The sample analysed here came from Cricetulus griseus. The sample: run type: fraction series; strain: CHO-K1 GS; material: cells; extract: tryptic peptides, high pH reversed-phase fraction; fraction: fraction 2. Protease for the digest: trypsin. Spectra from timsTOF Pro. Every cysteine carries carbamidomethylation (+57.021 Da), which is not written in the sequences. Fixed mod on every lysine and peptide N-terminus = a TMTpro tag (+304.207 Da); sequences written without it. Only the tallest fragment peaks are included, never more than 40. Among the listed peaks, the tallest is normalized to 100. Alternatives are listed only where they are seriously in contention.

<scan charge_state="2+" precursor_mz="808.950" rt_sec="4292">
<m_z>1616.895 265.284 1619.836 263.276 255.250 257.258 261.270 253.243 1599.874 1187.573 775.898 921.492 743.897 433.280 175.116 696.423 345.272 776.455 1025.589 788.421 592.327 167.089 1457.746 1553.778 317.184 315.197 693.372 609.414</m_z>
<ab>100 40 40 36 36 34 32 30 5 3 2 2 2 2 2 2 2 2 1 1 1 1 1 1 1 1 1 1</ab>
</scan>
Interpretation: ATDTLDSTGK
Probability: 0.90
Modified residues: only the fixed ones; Chemical formula: C56[13C]14H119N13[15N]4O25; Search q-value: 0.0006; Residues the ladder does not order: A1-D3, L5-D6, S7-K10
Identified fragments: 1616.90 [precursor]; 921.49 [b6]; 696.42 [y4]; 1025.59 [y7]; 592.33 [b3]; 693.37 [b4]